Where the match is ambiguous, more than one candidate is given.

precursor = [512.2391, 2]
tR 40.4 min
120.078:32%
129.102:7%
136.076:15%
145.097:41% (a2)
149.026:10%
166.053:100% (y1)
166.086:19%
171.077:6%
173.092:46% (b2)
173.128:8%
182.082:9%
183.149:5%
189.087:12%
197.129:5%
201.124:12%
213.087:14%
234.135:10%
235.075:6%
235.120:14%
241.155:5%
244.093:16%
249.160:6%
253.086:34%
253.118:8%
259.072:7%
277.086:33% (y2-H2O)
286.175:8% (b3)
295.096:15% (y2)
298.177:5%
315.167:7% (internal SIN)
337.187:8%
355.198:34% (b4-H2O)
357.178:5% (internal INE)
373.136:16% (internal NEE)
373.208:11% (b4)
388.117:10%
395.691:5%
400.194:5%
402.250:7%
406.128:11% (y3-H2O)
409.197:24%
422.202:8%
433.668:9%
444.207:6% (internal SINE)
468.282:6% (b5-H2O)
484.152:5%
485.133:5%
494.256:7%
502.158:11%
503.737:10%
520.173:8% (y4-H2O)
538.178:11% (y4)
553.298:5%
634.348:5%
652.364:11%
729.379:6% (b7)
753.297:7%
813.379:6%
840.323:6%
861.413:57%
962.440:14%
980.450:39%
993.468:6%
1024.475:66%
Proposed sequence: TALSINEEM[Oxidation] (prob. 99%)
PTMs: oxidation on M9; Molecular formula: C41H70N10O18S; Precursor mass error: +4.5 ppm; Share of listed intensity explained: 38%; Backbone bonds with an ion: 6 of 8; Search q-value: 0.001; From protein: Non-homologous end joining factor IFFO1 (IFFO1, Q0D2I5); Position in protein: 395-403; Species: Homo sapiens; Precursor neutral mass: 1022.464 Da

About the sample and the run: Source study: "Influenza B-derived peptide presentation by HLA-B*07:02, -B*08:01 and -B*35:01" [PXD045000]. Source species: Homo sapiens. Sample conditions: strain: C1R.B*35:01; material: B-lymphoblastoid cells; genotype: transfected with HLA-B*35:01; treatment: uninfected; extract: HLA class I peptides immunopurified with W6/32 antibody; fraction: pool 6. The analysis was done without digesting the sample with a protease. Instrument used: Q Exactive.